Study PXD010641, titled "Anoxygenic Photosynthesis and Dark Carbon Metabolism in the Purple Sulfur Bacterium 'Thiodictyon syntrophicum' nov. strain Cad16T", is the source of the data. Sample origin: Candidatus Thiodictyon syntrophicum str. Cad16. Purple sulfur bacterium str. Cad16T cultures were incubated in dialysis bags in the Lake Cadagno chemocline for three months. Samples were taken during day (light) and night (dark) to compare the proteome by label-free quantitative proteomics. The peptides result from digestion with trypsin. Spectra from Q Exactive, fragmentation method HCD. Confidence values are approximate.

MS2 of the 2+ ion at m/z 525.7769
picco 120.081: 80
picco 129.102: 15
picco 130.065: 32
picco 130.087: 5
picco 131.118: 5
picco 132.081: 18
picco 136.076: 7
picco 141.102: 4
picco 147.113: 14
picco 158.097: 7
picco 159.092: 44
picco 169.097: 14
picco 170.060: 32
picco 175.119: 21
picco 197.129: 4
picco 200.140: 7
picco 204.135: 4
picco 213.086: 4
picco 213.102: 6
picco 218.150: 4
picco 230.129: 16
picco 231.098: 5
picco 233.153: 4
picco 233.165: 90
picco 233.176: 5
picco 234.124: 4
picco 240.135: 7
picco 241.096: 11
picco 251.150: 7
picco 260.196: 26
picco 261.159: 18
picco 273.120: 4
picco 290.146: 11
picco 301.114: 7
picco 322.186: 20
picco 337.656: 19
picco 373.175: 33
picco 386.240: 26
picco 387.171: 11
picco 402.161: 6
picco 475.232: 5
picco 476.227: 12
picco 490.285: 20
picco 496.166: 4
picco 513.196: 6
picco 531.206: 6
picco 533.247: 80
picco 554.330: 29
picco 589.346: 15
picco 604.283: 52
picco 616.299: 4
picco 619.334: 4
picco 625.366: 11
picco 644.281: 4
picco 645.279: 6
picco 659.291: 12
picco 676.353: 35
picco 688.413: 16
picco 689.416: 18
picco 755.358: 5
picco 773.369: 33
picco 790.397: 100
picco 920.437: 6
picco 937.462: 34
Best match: LFNGETELK - confident, 99%
Modified residues: none; Elemental formula: C47H75N11O16; Calculated monoisotopic mass: 1049.5393 Da; Mass error: -0.1 ppm; Matched intensity: 43%; Bond coverage: 7 of 8; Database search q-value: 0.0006; Source protein: Glutathione-disulfide reductase (THSYN_16980, A0A2K8UA64); Precursor neutral mass: 1049.539 Da
Interpreted peaks:
| m/z | ion |
|---|---|
| 147.113 | y1 |
| 260.196 | y2 |
| 490.285 | y4 |
| 619.334 | y5 |
| 676.353 | y6 |
| 790.397 | y7 |
| 937.462 | y8 |
| 261.159 | b2 |
| 129.102 | y1-H2O |
| 130.087 | y1-NH3 |
| 773.369 | y7-NH3 |
| 920.437 | y8-NH3 |
| 645.279 | b6-NH3 |
| 233.165 | a2 |
| 213.086 | int ET-H2O |
| 231.098 | int ET |
| 301.114 | int NGE |
| 402.161 | int NGET |
| 120.081 | imm. F |